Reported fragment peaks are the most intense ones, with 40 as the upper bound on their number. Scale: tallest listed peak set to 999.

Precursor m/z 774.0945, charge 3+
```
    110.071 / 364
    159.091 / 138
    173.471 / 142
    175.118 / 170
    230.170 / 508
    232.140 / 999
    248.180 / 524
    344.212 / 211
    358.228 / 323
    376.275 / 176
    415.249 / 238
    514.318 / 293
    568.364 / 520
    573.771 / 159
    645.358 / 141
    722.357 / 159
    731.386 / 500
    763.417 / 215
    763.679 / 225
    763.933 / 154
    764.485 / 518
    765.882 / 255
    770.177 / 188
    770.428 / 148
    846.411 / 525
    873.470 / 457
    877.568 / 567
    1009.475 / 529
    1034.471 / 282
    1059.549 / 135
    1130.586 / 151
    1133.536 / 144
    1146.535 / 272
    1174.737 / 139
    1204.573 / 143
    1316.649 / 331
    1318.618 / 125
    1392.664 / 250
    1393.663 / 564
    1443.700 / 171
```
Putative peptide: [TMT6plex]-QPIPVLPTVHYN[Deamidated]MGGIPTR - high
Molecular formula: C103[13C]4H171N26[15N]O28S
Theoretical neutral mass: 2319.2612 Da
Share of listed intensity explained: 45%
Bond coverage: 9 of 18
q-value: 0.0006
Protein: Succinate dehydrogenase [ubiquinone] flavoprotein subunit, mitochondrial (CTHT_0057970, G0SCP6)
Taxon: Chaetomium thermophilum
Precursor neutral mass: 2319.262 Da
Residues whose order the peaks leave open: P2-I3, P4-V5, P7-V9, M13-T18
Fragment annotation:
877.57: b6+
1009.48: y9+
846.41: y8+
568.36: b3+
764.49: b5+
230.17: cleaved tag
731.39: y7+
110.07: immonium H
358.23: b1+
1146.54: y10+
1443.70: y13+
175.12: y1+
722.36: y13++
573.77: y10++
1174.74: b9+

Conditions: Organism of origin: Thermochaetoides thermophila. Experimental condition: strain: CGMCC 3.17990; material: mycelium; medium: CCM medium; time: 3 days growth; temperature: 30, 50 and 55 °C mixed in one TMT set; fraction: 1. The protease used was trypsin. Which instrument and fragmentation? Q Exactive Plus and HCD.